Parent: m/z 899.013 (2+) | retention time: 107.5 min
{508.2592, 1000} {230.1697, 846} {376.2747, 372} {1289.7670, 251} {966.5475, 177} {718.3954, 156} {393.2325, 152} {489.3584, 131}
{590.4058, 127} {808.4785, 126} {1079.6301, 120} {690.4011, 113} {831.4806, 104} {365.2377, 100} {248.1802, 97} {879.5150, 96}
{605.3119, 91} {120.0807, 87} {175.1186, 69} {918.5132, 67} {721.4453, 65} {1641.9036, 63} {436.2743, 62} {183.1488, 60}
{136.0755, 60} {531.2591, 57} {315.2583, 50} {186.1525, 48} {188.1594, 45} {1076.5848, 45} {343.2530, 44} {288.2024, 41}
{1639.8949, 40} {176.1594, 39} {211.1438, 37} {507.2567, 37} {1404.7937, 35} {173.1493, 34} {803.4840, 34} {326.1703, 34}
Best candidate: (tmt)-YDPILSASMTLK(tmt) [99%]
Modified residues: a TMT 6/10/11-plex tag on the N-terminus and a TMT 6/10/11-plex tag on K12
Molecular formula: C76[13C]8H139N15[15N]2O23S
Calculated monoisotopic mass: 1796.0160 Da
Organism: Drosophila melanogaster
Measured neutral mass: 1796.011 Da
Peak identities:
{508.2592, 1000}[b2] {230.1697, 846}[cleaved tag] {376.2747, 372}[y1] {1289.7670, 251}[y10] {966.5475, 177}[y7] {718.3954, 156}[b4] {393.2325, 152}[b1] {489.3584, 131}[y2]
{590.4058, 127}[y3] {808.4785, 126}[y5] {1079.6301, 120}[y8] {690.4011, 113}[a4] {831.4806, 104}[b5] {365.2377, 100}[a1] {248.1802, 97}[unassigned] {879.5150, 96}[y6]
{605.3119, 91}[b3] {120.0807, 87}[unassigned] {175.1186, 69}[unassigned] {918.5132, 67}[b6] {721.4453, 65}[y4] {1641.9036, 63}[unassigned] {436.2743, 62}[unassigned] {183.1488, 60}[int(PI-CO)]
{136.0755, 60}[imm(Y)] {531.2591, 57}[unassigned] {315.2583, 50}[unassigned] {186.1525, 48}[unassigned] {188.1594, 45}[unassigned] {1076.5848, 45}[b8] {343.2530, 44}[unassigned] {288.2024, 41}[unassigned]
{1639.8949, 40}[unassigned] {176.1594, 39}[unassigned] {211.1438, 37}[int(PI)] {507.2567, 37}[unassigned] {1404.7937, 35}[y11] {173.1493, 34}[unassigned] {803.4840, 34}[a5] {326.1703, 34}[int(DPI)]

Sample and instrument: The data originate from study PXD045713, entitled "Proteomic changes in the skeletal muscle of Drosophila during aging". Organism: Drosophila melanogaster. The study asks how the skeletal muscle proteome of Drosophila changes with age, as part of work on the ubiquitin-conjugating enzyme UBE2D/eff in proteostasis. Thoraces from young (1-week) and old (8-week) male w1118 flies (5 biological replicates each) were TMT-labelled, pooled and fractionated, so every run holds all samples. Sample conditions: run type: fraction series; strain: w1118; material: thorax (skeletal muscle), male; mixed conditions: age 1 week and 8 weeks; fraction: 3. The peptides come from proteins digested with trypsin. Instrument and fragmentation method: Orbitrap Fusion, HCD.